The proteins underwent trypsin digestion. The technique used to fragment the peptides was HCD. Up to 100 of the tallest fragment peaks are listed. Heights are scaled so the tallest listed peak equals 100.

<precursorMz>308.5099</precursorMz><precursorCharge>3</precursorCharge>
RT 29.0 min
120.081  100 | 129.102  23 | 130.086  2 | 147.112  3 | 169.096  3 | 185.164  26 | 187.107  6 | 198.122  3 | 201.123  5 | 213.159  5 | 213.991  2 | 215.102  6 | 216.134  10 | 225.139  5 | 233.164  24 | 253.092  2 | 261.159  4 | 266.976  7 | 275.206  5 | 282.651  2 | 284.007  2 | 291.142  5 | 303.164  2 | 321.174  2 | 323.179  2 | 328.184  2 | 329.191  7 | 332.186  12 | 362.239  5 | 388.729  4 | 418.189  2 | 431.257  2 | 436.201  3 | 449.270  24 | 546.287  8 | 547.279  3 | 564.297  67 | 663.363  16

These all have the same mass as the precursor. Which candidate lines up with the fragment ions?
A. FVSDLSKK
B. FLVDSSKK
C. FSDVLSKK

Answer: B (FLVDSSKK).

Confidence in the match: firm, 99%
Fragment matches:
120.081: immonium F
129.102: y1-18
130.086: y1-17
147.112: y1
185.164: internal LV-28
187.107: internal VD-28
213.159: internal LV
215.102: internal VD
216.134: y4-18^2+
225.139: y4^2+
233.164: a2
261.159: b2
275.206: y2
282.651: y5^2+
303.164: internal SSK
323.179: y6-18^2+
328.184: internal LVD
332.186: y6^2+
362.239: y3
388.729: y7^2+
418.189: internal DSSK
431.257: y4-18
449.270: y4
546.287: y5-18
564.297: y5
663.363: y6